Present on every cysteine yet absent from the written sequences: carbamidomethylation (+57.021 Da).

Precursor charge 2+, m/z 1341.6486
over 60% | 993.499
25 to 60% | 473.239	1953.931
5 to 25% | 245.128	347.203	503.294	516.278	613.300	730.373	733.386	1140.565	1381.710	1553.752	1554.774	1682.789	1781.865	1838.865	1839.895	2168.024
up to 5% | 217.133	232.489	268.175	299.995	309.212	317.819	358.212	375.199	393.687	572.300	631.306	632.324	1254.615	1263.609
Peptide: ASPFLDVNGVEGDQLFPYTEGVATR
Posterior probability: 0.90
Other contenders: none close
Elemental formula: C120H180N30O40 | Monoisotopic mass: 2681.2973 Da | Mass error: -5.5 ppm | Bonds covered: 14 of 24 | Source protein: Uncharacterized protein (Fjoh_2883, A5FFX1) | Species: Flavobacterium johnsoniae | Precursor neutral mass: 2681.283 Da | Residues the ladder does not order: A1-L5, G12-D13, Q14-L15, P17-Y18, G21-V22, A23-R25
Annotated peaks: y3+ (347.203), y5+ (503.294), y6+ (632.324), y7+ (733.386), y9+ (993.499), y10+ (1140.565), y12+ (1381.710), y14+ (1553.752), y15+ (1682.789), y16+ (1781.865), y17+ (1838.865), b5+ (516.278), b6+ (631.306), b7+ (730.373), b6-H2O+ (613.300), int. PF-CO (217.133), int. PF (245.128), int. PFL (358.212), int. PFLD (473.239)

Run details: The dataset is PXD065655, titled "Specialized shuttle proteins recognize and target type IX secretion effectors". The biological source of the sample is Flavobacterium johnsoniae. Recorded for this sample: strain: CJ1827 (streptomycin-resistant derivative of ATCC 17061); material: cell lysate; medium: Casitone Yeast Extract (CYE); extract: anti-GFP co-immunoprecipitation after DSSO cross-linking. Protein digestion was performed with trypsin. Data were collected on Q Exactive Plus. The peak lists were processed by MaxQuant, which moves fragments of known charge to their 1+ m/z.